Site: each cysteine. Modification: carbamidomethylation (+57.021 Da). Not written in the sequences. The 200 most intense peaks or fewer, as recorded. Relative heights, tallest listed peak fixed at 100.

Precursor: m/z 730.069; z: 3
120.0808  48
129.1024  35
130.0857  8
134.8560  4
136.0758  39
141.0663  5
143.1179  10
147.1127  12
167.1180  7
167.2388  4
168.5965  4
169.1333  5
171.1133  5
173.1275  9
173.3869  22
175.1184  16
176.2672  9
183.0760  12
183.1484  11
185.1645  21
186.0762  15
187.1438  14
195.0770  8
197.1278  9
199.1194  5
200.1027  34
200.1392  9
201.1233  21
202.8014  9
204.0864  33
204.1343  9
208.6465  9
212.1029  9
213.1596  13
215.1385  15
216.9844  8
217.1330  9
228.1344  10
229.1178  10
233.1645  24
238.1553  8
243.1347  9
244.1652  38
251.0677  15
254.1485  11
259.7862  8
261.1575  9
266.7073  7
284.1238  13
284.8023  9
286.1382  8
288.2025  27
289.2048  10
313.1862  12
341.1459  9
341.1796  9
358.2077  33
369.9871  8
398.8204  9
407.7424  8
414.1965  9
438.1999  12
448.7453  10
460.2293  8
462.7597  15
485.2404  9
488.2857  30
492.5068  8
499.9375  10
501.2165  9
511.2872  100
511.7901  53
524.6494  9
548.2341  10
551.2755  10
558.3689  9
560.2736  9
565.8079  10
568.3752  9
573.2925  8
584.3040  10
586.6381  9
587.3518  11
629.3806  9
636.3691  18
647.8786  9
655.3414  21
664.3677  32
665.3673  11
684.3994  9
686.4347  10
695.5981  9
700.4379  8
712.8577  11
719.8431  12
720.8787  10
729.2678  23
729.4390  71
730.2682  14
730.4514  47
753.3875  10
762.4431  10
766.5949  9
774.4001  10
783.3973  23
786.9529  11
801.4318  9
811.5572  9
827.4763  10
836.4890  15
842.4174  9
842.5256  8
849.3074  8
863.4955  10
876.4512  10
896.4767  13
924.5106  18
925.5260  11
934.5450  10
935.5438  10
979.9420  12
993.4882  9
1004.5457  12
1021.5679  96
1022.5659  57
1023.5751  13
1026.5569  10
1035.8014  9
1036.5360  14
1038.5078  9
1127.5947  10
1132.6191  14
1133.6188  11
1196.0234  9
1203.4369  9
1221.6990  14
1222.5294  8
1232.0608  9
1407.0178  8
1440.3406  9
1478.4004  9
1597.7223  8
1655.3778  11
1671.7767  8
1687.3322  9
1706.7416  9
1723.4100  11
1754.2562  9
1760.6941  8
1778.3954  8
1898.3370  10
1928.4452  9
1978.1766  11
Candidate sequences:
1. AQLGDAVQLASLPPAGDILPNK (firm, 98%)
Backbone bonds with an ion: 12 of 21; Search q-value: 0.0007; Termini: one end was not made by the enzyme; Residues whose order the peaks leave open: A1-Q2, G4-D5, A6-V7, S11-L12, P14-L19
Fragment annotation:
y1-H2O: 129.1024
y1-NH3: 130.0857
y1: 147.1127
b2-NH3: 183.0760
b2: 200.1027
y2: 261.1575
internal-LGD: 286.1382
b3: 313.1862
internal-PAGD: 341.1459
y3-NH3: 341.1796
y3: 358.2077
internal-QLGD: 414.1965
internal-PPAGD: 438.1999
y9^2+: 462.7597
b5: 485.2404
y10^2+: 511.2872
y10^2+ isotope: 511.7901
b7: 655.3414
b8: 783.3973
b9: 896.4767
y9: 924.5106
y10-NH3: 1004.5457
y10: 1021.5679
y10 isotope: 1022.5659
y10 2nd isotope: 1023.5751
b11-H2O: 1036.5360
y12: 1221.6990

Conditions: The sample: organism: human gut microbiota; material: fecal microbes (stool). The sample was digested using trypsin. The peptide ions were fragmented by HCD; the mass spectrometer was Orbitrap Fusion.